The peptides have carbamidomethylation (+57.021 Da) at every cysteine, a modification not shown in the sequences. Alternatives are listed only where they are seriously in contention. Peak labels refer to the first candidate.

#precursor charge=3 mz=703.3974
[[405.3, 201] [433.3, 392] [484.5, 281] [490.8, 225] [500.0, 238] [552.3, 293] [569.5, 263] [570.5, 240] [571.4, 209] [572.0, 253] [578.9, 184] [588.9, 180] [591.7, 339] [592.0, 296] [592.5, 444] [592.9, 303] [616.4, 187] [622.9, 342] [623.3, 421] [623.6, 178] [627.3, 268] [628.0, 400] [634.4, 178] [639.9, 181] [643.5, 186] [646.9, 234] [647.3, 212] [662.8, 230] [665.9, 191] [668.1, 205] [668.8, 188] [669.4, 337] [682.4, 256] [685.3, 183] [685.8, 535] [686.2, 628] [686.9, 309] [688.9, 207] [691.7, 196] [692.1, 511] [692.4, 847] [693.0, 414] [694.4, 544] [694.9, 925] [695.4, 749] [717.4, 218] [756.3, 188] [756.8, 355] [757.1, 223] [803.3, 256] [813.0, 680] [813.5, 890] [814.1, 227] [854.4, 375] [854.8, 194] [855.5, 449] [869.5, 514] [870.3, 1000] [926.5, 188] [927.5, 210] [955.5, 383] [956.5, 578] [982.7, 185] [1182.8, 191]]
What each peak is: 616.4 y5 | 717.4 y6 | 500.0 y9++ | 1182.8 y11 | 591.7 y11++ | 627.3 y12++ | 692.1 y13++ | 756.8 y14++ | 813.0 y15++ | 869.5 y16++ | 622.9 y17+++ | 855.5 b7 | 926.5 b8 | 639.9 b12++
Putative peptide: NQKLLEEAPSPALTAELRK
Est. probability: 0.99
Other possibilities: none
Modified residues: none
Calculated mass: 2107.1637 Da
Precursor error: +3.2 ppm
Explained intensity: 21%
Order not fixed by the main ion series: N1-Q2, P9-S10, P11-A12, A15-K19

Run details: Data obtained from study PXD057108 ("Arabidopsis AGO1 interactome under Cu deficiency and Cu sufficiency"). This sample is of Arabidopsis thaliana origin. Sample conditions: strain: Col-0; material: seedlings; time: 12 days growth; extract: Strep-Tactin affinity purification of TST-AGO1 complexes. Digestion was done with trypsin. Mass spectrometer: Orbitrap Fusion. Fragmentation method: CID. Fragment m/z values are accurate only to about 0.5.